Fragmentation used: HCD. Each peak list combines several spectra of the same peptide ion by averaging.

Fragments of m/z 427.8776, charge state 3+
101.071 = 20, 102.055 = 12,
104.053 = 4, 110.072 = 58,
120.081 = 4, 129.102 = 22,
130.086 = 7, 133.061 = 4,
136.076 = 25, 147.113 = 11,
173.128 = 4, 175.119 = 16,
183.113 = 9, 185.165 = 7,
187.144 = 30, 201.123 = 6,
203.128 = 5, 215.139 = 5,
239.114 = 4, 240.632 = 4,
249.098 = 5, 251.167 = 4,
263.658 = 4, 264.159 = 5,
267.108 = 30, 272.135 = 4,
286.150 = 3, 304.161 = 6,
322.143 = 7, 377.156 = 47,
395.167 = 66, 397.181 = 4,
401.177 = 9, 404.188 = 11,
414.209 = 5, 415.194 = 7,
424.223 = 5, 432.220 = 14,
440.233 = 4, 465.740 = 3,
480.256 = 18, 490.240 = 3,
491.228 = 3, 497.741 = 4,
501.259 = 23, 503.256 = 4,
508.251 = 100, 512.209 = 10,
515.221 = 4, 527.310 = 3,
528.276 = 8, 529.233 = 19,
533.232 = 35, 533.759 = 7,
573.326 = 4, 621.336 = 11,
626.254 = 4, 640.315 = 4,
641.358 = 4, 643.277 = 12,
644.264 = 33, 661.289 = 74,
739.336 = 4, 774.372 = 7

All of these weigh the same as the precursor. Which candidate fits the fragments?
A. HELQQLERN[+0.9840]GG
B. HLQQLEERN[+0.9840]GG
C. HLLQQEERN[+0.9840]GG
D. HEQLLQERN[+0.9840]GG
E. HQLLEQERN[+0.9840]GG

D, i.e. HEQLLQERN[+0.9840]GG.

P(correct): 0.99
Labelled peaks: 101.071 -> immonium Q, 102.055 -> immonium E, 110.072 -> immonium H, 133.061 -> y2, 239.114 -> a2, 249.098 -> b2-H2O, 267.108 -> b2, 272.135 -> internal RN[+0.9840], 286.150 -> internal ER, 322.143 -> y6-H2O 2+, 377.156 -> b3-H2O, 395.167 -> b3, 401.177 -> internal ERN[+0.9840], 404.188 -> y4, 414.209 -> internal QER, 480.256 -> a4, 490.240 -> b4-H2O, 491.228 -> b4-NH3, 508.251 -> b4, 515.221 -> y5-H2O, 529.233 -> internal QERN[+0.9840], 533.232 -> y5, 621.336 -> b5, 643.277 -> y6-H2O, 644.264 -> y6-NH3, 661.289 -> y6, 774.372 -> y7